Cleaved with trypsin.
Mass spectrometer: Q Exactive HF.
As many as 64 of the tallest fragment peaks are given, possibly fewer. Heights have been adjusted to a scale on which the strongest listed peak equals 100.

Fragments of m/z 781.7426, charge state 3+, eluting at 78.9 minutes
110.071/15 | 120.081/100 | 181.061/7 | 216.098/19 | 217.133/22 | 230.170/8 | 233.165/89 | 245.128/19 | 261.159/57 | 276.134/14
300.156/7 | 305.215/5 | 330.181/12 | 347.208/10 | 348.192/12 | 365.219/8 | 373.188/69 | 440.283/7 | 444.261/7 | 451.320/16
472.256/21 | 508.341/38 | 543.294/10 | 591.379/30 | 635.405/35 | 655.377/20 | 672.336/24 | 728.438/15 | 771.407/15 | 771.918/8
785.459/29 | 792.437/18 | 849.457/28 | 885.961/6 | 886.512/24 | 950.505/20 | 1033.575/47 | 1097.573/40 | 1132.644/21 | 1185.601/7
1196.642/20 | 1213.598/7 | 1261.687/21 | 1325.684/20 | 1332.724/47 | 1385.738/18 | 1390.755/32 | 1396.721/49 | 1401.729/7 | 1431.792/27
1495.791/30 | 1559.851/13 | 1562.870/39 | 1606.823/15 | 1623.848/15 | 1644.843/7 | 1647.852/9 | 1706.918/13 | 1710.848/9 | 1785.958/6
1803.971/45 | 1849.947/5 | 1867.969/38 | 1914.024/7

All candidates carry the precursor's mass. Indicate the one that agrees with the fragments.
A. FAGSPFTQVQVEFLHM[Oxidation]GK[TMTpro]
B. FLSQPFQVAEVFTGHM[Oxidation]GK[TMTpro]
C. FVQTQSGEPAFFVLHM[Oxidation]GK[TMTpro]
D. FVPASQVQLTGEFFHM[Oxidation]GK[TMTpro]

Select B (FLSQPFQVAEVFTGHM[Oxidation]GK[TMTpro]). The counts of b and y ions that match are 5 for A, 16 for B, 5 for C and 4 for D.

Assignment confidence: 0.99
Assignments: y1 +K[TMTpro] = 451.32, y2 +G = 508.34, y3 +M[Oxidation] = 655.38, y4 +H = 792.44, y5 +G = 849.46, y6 +T = 950.51, y7 +F = 1097.57, y8 +V = 1196.64, y9 +E = 1325.68, y10 +A = 1396.72, y11 +V = 1495.79, y12 +Q = 1623.85, y13^2+ +F = 885.96, y14 +P = 1867.97, b2 +FL = 261.16, b3 +S = 348.19, y3-CH4SO = 591.38, y4-CH4SO = 728.44, y5-CH4SO = 785.46, y6-CH4SO = 886.51, y7-CH4SO = 1033.58, y8-CH4SO = 1132.64, y9-CH4SO = 1261.69, y10-CH4SO = 1332.72, y11-CH4SO = 1431.79, y12-CH4SO = 1559.85, y12-NH3 = 1606.82, y13-CH4SO = 1706.92, y14-CH4SO = 1803.97, y14-H2O = 1849.95, b3-H2O = 330.18, a2 = 233.17, int. SQ = 216.10, int. PF-CO = 217.13, int. PF = 245.13, int. FQ = 276.13, int. VAE = 300.16, int. QPF = 373.19, int. PFQV = 472.26, int. PFQVA = 543.29, int. PFQVAE = 672.34, immonium H = 110.07, immonium F = 120.08, whole tag = 305.22